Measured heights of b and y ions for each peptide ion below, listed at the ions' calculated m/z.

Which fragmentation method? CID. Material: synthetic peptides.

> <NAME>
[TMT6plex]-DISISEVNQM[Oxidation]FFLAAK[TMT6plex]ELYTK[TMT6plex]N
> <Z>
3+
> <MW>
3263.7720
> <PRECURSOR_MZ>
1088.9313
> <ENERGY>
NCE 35
m/z 874.472 (I=100) (b(6))
m/z 973.540 (I=100) (b(7))
m/z 545.313 (I=67) (b(3))
m/z 658.397 (I=67) (b(4))
m/z 754.430 (I=67) (y(4))
m/z 1256.182 (I=67) (b(18)^2+)
m/z 1304.198 (I=67) (y(18)^2+)
m/z 1337.714 (I=67) (b(19)^2+)
m/z 1404.256 (I=67) (y(20)^2+)
m/z 345.197 (I=33) (b(1))
m/z 458.281 (I=33) (b(2))
m/z 745.429 (I=33) (b(5))
m/z 748.448 (I=33) (y(9)^2+)
m/z 867.514 (I=33) (y(5))
m/z 996.556 (I=33) (y(6))
m/z 1135.119 (I=33) (b(16)^2+)
m/z 1146.627 (I=33) (y(15)^2+)
m/z 1199.640 (I=33) (b(17)^2+)
m/z 1215.642 (I=33) (b(9))
m/z 1353.814 (I=33) (y(7))
m/z 1424.851 (I=33) (y(8))
m/z 1495.888 (I=33) (y(9))

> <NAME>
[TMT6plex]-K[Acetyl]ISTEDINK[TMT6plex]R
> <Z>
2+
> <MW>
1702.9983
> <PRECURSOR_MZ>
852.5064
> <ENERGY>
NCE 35
m/z 759.504 (I=100) (y(4))
m/z 945.509 (I=87) (b(6))
m/z 830.482 (I=76) (b(5))
m/z 400.276 (I=44) (b(1))
m/z 1304.737 (I=38) (y(9))
m/z 1191.653 (I=32) (y(8))
m/z 874.531 (I=28) (y(5))
m/z 765.451 (I=27) (b(9)^2+)
m/z 513.360 (I=25) (b(2))
m/z 1529.894 (I=15) (b(9))
m/z 600.392 (I=13) (b(3))
m/z 646.420 (I=10) (y(3))
m/z 701.440 (I=10) (b(4))
m/z 473.258 (I=9) (b(6)^2+)
m/z 1003.573 (I=9) (y(6))
m/z 652.872 (I=8) (y(9)^2+)
m/z 1058.593 (I=8) (b(7))
m/z 1104.621 (I=8) (y(7))
m/z 1172.636 (I=6) (b(8))
m/z 532.377 (I=5) (y(2))
m/z 415.745 (I=2) (b(5)^2+)
m/z 437.769 (I=2) (y(5)^2+)
m/z 502.290 (I=2) (y(6)^2+)
m/z 586.822 (I=2) (b(8)^2+)
m/z 596.330 (I=2) (y(8)^2+)
m/z 552.814 (I=1) (y(7)^2+)

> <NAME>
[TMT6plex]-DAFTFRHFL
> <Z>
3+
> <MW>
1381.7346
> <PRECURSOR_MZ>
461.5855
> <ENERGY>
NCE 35
m/z 552.793 (I=100) (b(7)^2+)
m/z 626.327 (I=27) (b(8)^2+)
m/z 484.261 (I=21) (y(7)^2+)
m/z 279.170 (I=14) (y(2))
m/z 563.303 (I=10) (b(3))
m/z 416.229 (I=9) (y(3))
m/z 345.197 (I=7) (b(1))
m/z 719.399 (I=7) (y(5))
m/z 410.727 (I=5) (y(6)^2+)
m/z 519.780 (I=5) (y(8)^2+)
m/z 572.330 (I=4) (y(4))
m/z 360.203 (I=3) (y(5)^2+)
m/z 664.350 (I=3) (b(4))
m/z 820.446 (I=3) (y(6))

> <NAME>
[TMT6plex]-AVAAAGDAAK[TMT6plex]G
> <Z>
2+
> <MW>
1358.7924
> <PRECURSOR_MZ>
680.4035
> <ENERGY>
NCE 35
m/z 575.371 (I=100) (y(4))
m/z 785.435 (I=90) (b(7))
m/z 642.887 (I=73) (b(10)^2+)
m/z 960.531 (I=54) (y(9))
m/z 542.350 (I=42) (b(4))
m/z 747.420 (I=41) (y(6))
m/z 889.494 (I=39) (y(8))
m/z 471.313 (I=38) (b(3))
m/z 818.457 (I=38) (y(7))
m/z 613.387 (I=36) (b(5))
m/z 400.276 (I=34) (b(2))
m/z 1059.600 (I=28) (y(10))
m/z 301.207 (I=25) (b(1))
m/z 670.409 (I=19) (b(6))
m/z 504.334 (I=15) (y(3))
m/z 433.297 (I=14) (y(2))
m/z 856.473 (I=12) (b(8))
m/z 927.510 (I=11) (b(9))
m/z 690.398 (I=6) (y(5))
m/z 530.303 (I=2) (y(10)^2+)

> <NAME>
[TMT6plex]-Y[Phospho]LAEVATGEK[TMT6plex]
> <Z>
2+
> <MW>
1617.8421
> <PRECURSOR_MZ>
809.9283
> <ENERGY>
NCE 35
m/z 734.425 (I=100) (y(5))
m/z 885.432 (I=81) (b(5))
m/z 786.364 (I=77) (b(4))
m/z 663.387 (I=57) (y(4))
m/z 833.493 (I=56) (y(6))
m/z 562.340 (I=47) (y(3))
m/z 956.469 (I=46) (b(6))
m/z 376.276 (I=40) (y(1))
m/z 1033.573 (I=38) (y(8))
m/z 473.200 (I=37) (b(1))
m/z 657.321 (I=36) (b(3))
m/z 1146.657 (I=36) (y(9))
m/z 962.536 (I=30) (y(7))
m/z 1243.581 (I=30) (b(9))
m/z 586.284 (I=27) (b(2))
m/z 505.318 (I=13) (y(2))
m/z 1114.538 (I=3) (b(8))
m/z 1057.517 (I=2) (b(7))

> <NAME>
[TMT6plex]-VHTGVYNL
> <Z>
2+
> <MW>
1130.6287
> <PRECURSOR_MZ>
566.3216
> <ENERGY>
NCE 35
m/z 500.774 (I=100) (b(7)^2+)
m/z 723.435 (I=18) (b(5))
m/z 443.753 (I=17) (b(6)^2+)
m/z 362.221 (I=11) (b(5)^2+)
m/z 886.498 (I=9) (b(6))
m/z 466.298 (I=6) (b(2))
m/z 409.208 (I=5) (y(3))
m/z 246.145 (I=3) (y(2))
m/z 312.687 (I=2) (b(4)^2+)
m/z 624.367 (I=2) (b(4))
m/z 666.346 (I=2) (y(6))

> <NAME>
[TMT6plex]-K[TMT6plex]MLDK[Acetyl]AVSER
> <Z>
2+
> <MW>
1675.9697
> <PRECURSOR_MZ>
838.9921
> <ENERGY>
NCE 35
m/z 731.405 (I=100) (y(6))
m/z 946.580 (I=91) (b(4))
m/z 594.365 (I=18) (b(6)^2+)
m/z 643.899 (I=15) (b(7)^2+)
m/z 587.428 (I=13) (b(1))
m/z 1090.556 (I=13) (y(9))
m/z 558.846 (I=11) (b(5)^2+)
m/z 751.936 (I=11) (b(9)^2+)
m/z 1502.865 (I=10) (b(9))
m/z 718.469 (I=7) (b(2))
m/z 1187.722 (I=7) (b(6))
m/z 1286.791 (I=7) (b(7))
m/z 687.415 (I=6) (b(8)^2+)
m/z 1116.685 (I=5) (b(5))
m/z 561.299 (I=4) (y(5))
m/z 959.516 (I=4) (y(8))
m/z 391.194 (I=3) (y(3))
m/z 490.262 (I=3) (y(4))
m/z 831.553 (I=3) (b(3))
m/z 846.432 (I=2) (y(7))
m/z 1373.823 (I=2) (b(8))

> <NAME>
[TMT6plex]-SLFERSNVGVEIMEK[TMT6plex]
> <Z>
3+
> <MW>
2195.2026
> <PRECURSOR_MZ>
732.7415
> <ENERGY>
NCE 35
m/z 724.391 (I=100) (b(11)^2+)
m/z 376.276 (I=74) (y(1))
m/z 636.359 (I=69) (y(3))
m/z 780.933 (I=54) (b(12)^2+)
m/z 505.318 (I=44) (y(2))
m/z 749.443 (I=41) (y(4))
m/z 706.397 (I=36) (b(4))
m/z 745.914 (I=36) (y(11)^2+)
m/z 846.453 (I=36) (b(13)^2+)
m/z 610.335 (I=33) (b(9)^2+)
m/z 659.869 (I=31) (b(10)^2+)
m/z 910.974 (I=31) (b(14)^2+)
m/z 940.511 (I=28) (y(14)^2+)
m/z 878.485 (I=26) (y(5))
m/z 1034.575 (I=26) (y(7))
m/z 475.269 (I=18) (b(6)^2+)
m/z 489.281 (I=18) (y(6)^2+)
m/z 577.355 (I=18) (b(3))
m/z 581.825 (I=18) (b(8)^2+)
m/z 883.969 (I=18) (y(13)^2+)
m/z 532.290 (I=15) (b(7)^2+)
m/z 667.863 (I=15) (y(10)^2+)
m/z 624.347 (I=13) (y(9)^2+)
m/z 810.435 (I=13) (y(12)^2+)
m/z 862.498 (I=13) (b(5))
m/z 430.286 (I=10) (b(2))
m/z 431.753 (I=10) (b(5)^2+)
m/z 567.326 (I=10) (y(8)^2+)
m/z 977.554 (I=10) (y(6))
m/z 317.202 (I=8) (b(1))
m/z 949.530 (I=8) (b(6))
m/z 1063.573 (I=8) (b(7))
m/z 1219.663 (I=8) (b(9))
m/z 1133.644 (I=5) (y(8))
m/z 1162.642 (I=5) (b(8))
m/z 1318.732 (I=5) (b(10))
m/z 1334.719 (I=5) (y(10))
m/z 1447.774 (I=5) (b(11))
m/z 375.225 (I=3) (y(4)^2+)